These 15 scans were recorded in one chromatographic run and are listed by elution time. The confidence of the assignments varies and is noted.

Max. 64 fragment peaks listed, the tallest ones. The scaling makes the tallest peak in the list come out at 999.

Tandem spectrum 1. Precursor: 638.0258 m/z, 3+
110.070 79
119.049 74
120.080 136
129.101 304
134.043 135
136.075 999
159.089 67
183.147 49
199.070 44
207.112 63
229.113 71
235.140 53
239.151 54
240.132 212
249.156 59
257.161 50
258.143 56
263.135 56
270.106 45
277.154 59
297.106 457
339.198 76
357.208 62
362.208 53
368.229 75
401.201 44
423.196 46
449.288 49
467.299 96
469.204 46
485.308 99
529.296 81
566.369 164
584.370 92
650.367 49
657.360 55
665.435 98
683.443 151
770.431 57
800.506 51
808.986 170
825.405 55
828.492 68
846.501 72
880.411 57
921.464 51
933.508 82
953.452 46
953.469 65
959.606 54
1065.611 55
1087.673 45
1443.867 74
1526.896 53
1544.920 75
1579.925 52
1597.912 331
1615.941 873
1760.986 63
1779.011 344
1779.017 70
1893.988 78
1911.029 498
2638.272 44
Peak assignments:
y1 134.043
immonium Y 136.075
internal VY-28 235.140
b2-18 240.132
internal YL-28 249.156
internal QK 257.161
b2 258.143
internal VY 263.135
internal YL 277.154
y2 297.106
internal KLD 357.208
internal VVY 362.208
b3-18 368.229
internal LDTA 401.201
b4-18 467.299
y4 469.204
b4 485.308
b5-18 566.369
b5 584.370
b6-18 665.435
b6 683.443
y7 825.405
b7-18 828.492
b7 846.501
y8 953.452
b8 959.606
b9 1087.673
b12 1443.867
b13-18 1526.896
b13 1544.920
b14-18 1597.912
b14 1615.941
b15-18 1760.986
b15 1779.011
Match: EKKVVVYLQKLDTAYD (secure)
PTMs: none
From protein: Dipeptidyl peptidase 1 (CTSC, P53634)

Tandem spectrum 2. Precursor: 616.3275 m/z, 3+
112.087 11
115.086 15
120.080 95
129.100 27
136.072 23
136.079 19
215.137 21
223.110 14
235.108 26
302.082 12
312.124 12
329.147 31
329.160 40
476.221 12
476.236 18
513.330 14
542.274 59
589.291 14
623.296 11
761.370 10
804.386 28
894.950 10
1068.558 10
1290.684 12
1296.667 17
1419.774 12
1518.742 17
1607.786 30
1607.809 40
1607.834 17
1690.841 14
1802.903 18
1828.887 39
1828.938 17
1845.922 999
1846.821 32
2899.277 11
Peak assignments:
immonium R-17 112.087
immonium F 120.080
y2 223.110
b3-17 312.124
b3 329.160
b4 476.221
b8^2 476.236
b10-17^2 589.291
b5 623.296
b6-18 761.370
b14-17^2 804.386
y10 1068.558
b11-17 1290.684
y13 1518.742
b14-17 1607.786
y15 1690.841
Match: RGDFFRATSRLTTDFG (probable)
PTMs: none
From protein: Transferrin receptor protein 1 (TFRC, P02786)

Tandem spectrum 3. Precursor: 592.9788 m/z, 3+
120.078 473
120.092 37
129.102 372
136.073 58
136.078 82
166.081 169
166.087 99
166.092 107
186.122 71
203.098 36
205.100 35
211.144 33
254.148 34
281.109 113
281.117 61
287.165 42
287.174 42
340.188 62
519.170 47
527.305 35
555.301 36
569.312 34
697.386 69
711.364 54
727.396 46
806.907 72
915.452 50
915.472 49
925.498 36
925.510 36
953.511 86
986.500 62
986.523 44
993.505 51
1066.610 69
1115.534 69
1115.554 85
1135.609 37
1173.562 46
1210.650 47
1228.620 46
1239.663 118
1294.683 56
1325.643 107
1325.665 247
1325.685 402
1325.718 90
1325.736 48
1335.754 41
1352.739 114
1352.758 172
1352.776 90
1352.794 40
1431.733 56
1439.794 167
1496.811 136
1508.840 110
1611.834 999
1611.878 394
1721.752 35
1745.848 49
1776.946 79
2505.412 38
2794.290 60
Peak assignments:
immonium F 120.078
y1 166.087
y2 281.117
b3 287.174
b7-18^2 340.188
b10^2 527.305
b7 697.386
y9 993.505
b12 1239.663
b13-17 1335.754
b13 1352.758
b14 1439.794
b15 1496.811
b16 1611.834
Match: TGKPIEASIRGELSGDF (secure)
PTMs: none
From protein: Annexin A6 (ANXA6, P08133)

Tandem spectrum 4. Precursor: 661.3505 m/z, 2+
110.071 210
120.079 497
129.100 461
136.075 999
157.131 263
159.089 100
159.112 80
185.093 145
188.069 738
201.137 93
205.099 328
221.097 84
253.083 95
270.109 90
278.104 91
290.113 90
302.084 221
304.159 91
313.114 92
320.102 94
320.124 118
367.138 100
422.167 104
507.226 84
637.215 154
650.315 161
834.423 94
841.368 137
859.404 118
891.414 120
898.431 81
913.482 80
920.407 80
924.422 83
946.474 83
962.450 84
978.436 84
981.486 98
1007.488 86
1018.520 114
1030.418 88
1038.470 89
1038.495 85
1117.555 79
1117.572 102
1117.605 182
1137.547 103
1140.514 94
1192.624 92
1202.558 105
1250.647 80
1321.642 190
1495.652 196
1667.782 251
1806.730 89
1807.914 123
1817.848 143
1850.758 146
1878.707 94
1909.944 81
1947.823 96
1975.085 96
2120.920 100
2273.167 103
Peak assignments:
immonium Y 136.075
a2 157.131
immonium W 159.089
y1 205.099
y2 304.159
b8 834.423
b9-18 913.482
y8 981.486
b10 1018.520
y9 1038.495
b11 1117.605
y10 1137.547
y11 1250.647
Match: AIVGYKDSPSVW (secure)
PTMs: none
From protein: Profilin-1 (PFN1, P07737)

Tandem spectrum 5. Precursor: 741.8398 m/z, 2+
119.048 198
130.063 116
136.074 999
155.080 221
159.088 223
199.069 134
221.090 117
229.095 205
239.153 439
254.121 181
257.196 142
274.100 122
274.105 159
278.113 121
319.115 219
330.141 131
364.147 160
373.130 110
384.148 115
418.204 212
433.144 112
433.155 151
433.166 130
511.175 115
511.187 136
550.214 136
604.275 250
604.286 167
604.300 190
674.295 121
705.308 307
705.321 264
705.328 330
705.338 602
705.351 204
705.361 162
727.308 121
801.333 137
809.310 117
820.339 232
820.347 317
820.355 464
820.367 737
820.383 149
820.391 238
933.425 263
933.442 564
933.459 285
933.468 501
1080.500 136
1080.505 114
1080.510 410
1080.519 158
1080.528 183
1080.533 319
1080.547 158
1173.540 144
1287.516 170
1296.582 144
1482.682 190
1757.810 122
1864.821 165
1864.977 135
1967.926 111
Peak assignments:
b3 274.105
y3 418.204
b5 550.214
y4 604.286
y5 705.328
y6 820.355
y7 933.442
y8 1080.510
y10 1296.582
Match: GESEFLDTWNRE (secure)
PTMs: none
From protein: Tumor necrosis factor receptor superfamily member 5 (CD40, P25942)

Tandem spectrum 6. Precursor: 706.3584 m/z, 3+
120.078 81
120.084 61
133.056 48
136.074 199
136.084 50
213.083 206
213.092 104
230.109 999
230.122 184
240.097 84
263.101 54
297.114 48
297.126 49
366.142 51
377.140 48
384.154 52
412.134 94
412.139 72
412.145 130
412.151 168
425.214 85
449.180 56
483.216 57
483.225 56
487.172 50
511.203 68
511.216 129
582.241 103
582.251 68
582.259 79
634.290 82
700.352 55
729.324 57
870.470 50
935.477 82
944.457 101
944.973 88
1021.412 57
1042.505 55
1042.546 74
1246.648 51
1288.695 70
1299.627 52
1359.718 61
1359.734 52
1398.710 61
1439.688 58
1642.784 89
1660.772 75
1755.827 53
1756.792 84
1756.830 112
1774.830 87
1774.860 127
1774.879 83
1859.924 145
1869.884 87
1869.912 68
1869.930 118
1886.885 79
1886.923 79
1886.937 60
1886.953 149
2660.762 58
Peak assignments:
immonium F 120.078
y1 133.056
y2-17 213.083
y2 230.109
b3-18 240.097
internal FD 263.101
b4-18 297.114
internal FDN 377.140
b5-18 412.145
internal HSTV 425.214
b6-18 511.216
b7-18 582.251
precursor-18^3 700.352
b8-18 729.324
b18-18^2 935.477
b18^2 944.457
b18^2 isotope 944.973
b13 1299.627
b14 1398.710
b16-18 1642.784
b16 1660.772
b17-18 1756.830
b17 1774.830
y17 1859.924
b18-18 1869.912
Match: EGAGDVAFVKHSTVFDNLPN (probable)
PTMs: none
From protein: Serotransferrin (TF, Q29443)

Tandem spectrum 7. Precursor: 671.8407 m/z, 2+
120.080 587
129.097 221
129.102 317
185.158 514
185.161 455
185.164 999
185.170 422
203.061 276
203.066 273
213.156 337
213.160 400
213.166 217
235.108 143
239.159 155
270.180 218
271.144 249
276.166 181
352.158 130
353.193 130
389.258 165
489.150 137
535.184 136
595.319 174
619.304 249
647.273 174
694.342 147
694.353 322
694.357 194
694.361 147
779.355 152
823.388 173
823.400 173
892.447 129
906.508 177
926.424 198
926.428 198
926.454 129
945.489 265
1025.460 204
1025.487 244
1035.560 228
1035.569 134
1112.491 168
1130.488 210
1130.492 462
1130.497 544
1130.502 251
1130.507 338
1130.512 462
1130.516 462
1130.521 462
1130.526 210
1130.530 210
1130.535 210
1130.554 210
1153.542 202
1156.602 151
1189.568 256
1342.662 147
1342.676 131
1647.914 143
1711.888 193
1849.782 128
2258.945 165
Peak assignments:
immonium F 120.080
a2 185.164
y2-18 203.066
b2 213.160
b3 270.180
b11^2 619.304
y7 779.355
b8 906.508
y8 926.424
b9 1035.560
y10-18 1112.491
y10 1130.502
precursor 1342.662
Match: VIGFFKDVESDS (secure)
PTMs: none
From protein: Protein disulfide-isomerase (P4HB, P07237)

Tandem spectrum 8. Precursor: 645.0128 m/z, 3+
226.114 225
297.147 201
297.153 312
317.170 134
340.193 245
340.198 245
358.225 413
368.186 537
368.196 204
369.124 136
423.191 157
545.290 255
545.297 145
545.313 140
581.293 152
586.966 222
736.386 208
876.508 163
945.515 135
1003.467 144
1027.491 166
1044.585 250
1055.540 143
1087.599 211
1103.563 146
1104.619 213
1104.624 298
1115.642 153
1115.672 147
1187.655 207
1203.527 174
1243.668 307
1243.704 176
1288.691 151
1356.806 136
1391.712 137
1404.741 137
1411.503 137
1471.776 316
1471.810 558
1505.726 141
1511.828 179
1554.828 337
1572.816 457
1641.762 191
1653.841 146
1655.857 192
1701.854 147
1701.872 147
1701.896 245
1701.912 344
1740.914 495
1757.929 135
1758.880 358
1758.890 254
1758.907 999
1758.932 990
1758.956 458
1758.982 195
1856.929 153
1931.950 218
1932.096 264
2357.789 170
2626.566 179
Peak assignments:
internal PAG 226.114
b4 297.153
a5 340.198
b5 368.196
b16^2 736.386
b11 945.515
b12 1044.585
b13 1115.642
b14 1243.704
b15 1356.806
b16 1471.810
b17-18 1554.828
b17 1572.816
b18 1701.896
b19-18 1740.914
b19 1758.907
Match: APAGAPGPGRLVAQLDTEGVG (secure)
PTMs: none
From protein: Immunoglobulin superfamily member 8 (IGSF8, Q969P0)

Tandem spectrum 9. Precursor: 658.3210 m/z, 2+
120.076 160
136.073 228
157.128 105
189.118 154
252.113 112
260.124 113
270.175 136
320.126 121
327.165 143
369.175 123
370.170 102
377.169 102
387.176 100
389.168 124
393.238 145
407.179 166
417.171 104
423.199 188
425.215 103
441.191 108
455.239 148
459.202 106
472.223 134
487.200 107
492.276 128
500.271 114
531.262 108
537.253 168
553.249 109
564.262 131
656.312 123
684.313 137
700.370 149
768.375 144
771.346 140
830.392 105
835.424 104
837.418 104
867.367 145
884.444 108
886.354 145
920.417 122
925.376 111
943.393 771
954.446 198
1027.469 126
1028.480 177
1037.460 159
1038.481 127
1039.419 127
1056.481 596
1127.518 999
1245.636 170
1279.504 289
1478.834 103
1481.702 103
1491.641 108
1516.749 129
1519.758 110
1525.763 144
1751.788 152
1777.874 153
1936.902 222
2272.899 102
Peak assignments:
b7-18^2 377.169
b4 423.199
b11^2 564.262
a6 656.312
b6 684.313
b7 771.346
b9-18 925.376
b9 943.393
a10 1028.480
b10 1056.481
b11 1127.518
Match: DGIHNFSDGLAIG (uncertain); alternatively DGLHNFSDGLAIG (uncertain)
The I/L forms fit the peaks equally well.

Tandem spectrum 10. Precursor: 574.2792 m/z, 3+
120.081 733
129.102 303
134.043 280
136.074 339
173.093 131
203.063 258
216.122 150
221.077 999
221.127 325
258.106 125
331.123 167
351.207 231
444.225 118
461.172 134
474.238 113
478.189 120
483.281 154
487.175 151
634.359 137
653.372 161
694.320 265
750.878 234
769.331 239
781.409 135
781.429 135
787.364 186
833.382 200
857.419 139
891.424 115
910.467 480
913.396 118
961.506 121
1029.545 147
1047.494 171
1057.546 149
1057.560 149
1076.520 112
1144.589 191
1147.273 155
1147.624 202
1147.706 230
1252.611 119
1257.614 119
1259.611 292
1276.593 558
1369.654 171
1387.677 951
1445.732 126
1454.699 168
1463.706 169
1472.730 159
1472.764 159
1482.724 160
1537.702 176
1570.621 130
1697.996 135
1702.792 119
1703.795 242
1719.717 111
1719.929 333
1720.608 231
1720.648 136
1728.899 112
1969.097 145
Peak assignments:
y1 134.043
y2-18 203.063
y2 221.077
b2 258.106
y4-18 444.225
b12^2 694.320
b13^2 750.878
y9 1057.546
y10 1144.589
y11-18 1257.614
b11 1259.611
b12-18 1369.654
b12 1387.677
y13-18 1445.732
y13 1463.706
b13-18 1482.724
Match: QETSMSPGRREQLSD (favoured)

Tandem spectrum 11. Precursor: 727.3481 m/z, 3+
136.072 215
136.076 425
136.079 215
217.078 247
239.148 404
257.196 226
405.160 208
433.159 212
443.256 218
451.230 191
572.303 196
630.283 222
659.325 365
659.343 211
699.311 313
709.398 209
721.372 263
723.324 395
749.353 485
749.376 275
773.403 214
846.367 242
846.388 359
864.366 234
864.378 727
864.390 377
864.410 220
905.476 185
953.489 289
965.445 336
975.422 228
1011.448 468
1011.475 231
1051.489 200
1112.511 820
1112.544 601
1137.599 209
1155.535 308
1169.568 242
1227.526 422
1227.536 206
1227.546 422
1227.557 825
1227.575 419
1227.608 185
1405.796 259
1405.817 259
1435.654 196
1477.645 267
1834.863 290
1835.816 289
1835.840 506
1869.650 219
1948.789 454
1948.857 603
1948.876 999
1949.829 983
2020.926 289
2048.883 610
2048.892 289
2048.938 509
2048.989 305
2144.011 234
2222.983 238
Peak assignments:
immonium Y 136.076
b5 630.283
y7-17 773.403
b7-18 846.367
b7 864.390
y8 953.489
b16^2 975.422
b8 1011.448
y9-17 1051.489
b9 1112.511
y10 1169.568
b10 1227.526
b12 1477.645
b15 1835.816
b16 1949.829
a17 2020.926
b17 2048.938
Match: DQRTEFSFTDYSTKENVL (secure)
PTMs: none
From protein: Cochlin (COCH, O43405)

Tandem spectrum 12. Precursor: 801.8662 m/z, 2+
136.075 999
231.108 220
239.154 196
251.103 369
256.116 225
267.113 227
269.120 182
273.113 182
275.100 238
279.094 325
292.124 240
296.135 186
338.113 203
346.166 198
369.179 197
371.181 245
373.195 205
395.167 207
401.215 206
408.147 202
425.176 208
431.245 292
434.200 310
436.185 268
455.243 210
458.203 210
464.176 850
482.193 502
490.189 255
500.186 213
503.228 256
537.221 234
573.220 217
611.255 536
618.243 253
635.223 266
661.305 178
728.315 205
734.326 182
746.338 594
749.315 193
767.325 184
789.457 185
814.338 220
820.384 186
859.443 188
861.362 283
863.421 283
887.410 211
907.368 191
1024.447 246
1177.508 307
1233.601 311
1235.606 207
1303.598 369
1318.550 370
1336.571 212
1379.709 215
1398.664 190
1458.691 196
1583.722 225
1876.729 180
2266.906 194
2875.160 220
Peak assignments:
immonium Y 136.075
internal GSF 292.124
b4-18 395.167
b5-18 482.193
b5 500.186
b7-18 728.315
b7 746.338
b8 861.362
b9 1024.447
b12-18 1336.571
Match: EPEGSFVDYQTTMV (probable)
PTMs: none
From protein: Talin-1 (TLN1, Q9Y490)

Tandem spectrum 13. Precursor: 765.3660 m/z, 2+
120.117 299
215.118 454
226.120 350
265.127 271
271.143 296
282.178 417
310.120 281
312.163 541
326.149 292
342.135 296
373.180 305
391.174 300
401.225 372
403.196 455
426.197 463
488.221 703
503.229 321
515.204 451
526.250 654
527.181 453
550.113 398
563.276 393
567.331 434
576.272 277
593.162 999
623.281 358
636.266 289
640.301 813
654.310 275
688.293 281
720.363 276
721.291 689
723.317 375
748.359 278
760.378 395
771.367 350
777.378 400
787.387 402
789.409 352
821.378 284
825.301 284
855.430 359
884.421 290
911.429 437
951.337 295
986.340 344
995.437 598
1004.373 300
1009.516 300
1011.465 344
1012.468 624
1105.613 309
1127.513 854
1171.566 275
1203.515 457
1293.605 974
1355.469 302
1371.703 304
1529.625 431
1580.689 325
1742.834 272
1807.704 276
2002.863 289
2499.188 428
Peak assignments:
b3 312.163
internal DVNP 426.197
internal PFQD 488.221
b5 526.250
b6-17 623.281
b6 640.301
b8 884.421
b9-17 995.437
b9 1012.468
b10 1127.513
b12-18 1293.605
Match: DPVDVNPFQDPSVT (probable)
PTMs: none
From protein: Secretory carrier-associated membrane protein 2 (SCAMP2, O15127)

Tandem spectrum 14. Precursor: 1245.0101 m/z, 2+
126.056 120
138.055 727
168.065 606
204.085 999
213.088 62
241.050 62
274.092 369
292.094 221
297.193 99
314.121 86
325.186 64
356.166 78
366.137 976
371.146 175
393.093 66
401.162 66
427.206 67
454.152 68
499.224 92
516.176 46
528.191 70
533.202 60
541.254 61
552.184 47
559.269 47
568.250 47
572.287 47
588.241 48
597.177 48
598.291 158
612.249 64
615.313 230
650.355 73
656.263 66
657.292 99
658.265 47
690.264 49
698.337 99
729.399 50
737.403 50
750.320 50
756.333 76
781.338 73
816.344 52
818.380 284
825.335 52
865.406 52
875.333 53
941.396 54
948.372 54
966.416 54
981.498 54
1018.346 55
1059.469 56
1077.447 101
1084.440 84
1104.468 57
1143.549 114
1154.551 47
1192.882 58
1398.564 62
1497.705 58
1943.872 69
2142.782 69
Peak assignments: none made
Match: no peptide assigned

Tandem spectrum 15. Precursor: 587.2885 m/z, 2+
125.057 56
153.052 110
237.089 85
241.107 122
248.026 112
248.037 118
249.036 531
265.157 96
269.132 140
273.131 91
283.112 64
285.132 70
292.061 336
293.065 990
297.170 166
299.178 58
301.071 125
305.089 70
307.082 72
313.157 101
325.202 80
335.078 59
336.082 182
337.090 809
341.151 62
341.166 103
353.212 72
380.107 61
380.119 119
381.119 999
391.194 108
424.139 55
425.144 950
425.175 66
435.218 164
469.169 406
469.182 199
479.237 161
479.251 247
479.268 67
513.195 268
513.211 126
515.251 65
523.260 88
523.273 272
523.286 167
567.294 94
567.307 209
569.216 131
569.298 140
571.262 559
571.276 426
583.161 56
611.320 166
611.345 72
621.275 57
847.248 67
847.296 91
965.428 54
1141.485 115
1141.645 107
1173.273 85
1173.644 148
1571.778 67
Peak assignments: none made
Match: not identified

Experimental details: Sampled organism(s): Homo sapiens. The samples were not digested with a protease. Instrument = TripleTOF 5600.